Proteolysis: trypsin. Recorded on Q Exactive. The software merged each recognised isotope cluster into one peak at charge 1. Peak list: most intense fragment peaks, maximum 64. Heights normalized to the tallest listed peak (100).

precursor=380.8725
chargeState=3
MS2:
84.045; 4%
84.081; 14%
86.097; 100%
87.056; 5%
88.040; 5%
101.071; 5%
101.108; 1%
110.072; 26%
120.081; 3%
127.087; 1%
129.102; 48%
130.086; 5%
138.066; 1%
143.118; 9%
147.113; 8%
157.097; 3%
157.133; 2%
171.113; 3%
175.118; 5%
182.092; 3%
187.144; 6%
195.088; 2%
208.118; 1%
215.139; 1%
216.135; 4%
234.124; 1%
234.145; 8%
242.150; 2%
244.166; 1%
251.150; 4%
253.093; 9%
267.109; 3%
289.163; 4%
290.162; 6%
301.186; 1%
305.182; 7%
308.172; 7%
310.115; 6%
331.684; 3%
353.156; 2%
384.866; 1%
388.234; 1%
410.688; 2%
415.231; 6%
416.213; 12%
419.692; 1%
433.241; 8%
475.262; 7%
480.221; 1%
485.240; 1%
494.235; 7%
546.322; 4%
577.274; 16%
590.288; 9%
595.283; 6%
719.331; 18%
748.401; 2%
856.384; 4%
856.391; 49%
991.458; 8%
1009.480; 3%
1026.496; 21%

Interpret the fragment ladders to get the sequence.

The precursor at m/z 380.8725, charge 3+, has a neutral mass of 1139.596 Da.

y series, C-terminal end first, starting from the mass of water plus a proton (19.018):
y1 147.113: +128.095 = K
y2 234.145: +87.032 = S
y3 305.182: +71.037 = A
y4 433.241: +128.059 = Q
y5 546.322: +113.081 = L/I
Taking the last y ion from MH+ leaves 594.28 = unidentified residues

b series, read from the N-terminus, beginning at a proton (1.007):
b2 253.093: +252.086 = a gap consistent with D + H
b3 310.115: +57.022 = G
b5 494.235: +184.120 = a gap consistent with A + L/I
b6 595.283: +101.048 = T

From these steps alone: <252.086>G<184.120>TLQASK. Leu and Ile weigh the same, so both are written L.

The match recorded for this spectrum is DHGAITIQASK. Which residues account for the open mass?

DH weighs 252.086, for the gap of 252.086.
AI weighs 184.121, for the gap of 184.120.
Peptide mass: 1139.593 Da (calculated).

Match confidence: 0.99
Peak assignments: 84.05 = imm. Q-NH3, 84.08 = imm. K-NH3, 86.10 = imm. L/I, 88.04 = a1, 101.07 = imm. Q, 101.11 = imm. K, 110.07 = imm. H, 129.10 = y1-H2O, 130.09 = y1-NH3, 147.11 = y1, 187.14 = internal IT-CO, 195.09 = internal HG, 208.12 = y4-H2O++, 215.14 = internal IT, 216.14 = y2-H2O, 234.15 = y2, 242.15 = internal IQ, 253.09 = b2, 305.18 = y3, 310.12 = b3, 415.23 = y4-H2O, 416.21 = y4-NH3, 433.24 = y4, 494.24 = b5, 546.32 = y5, 577.27 = b6-H2O, 595.28 = b6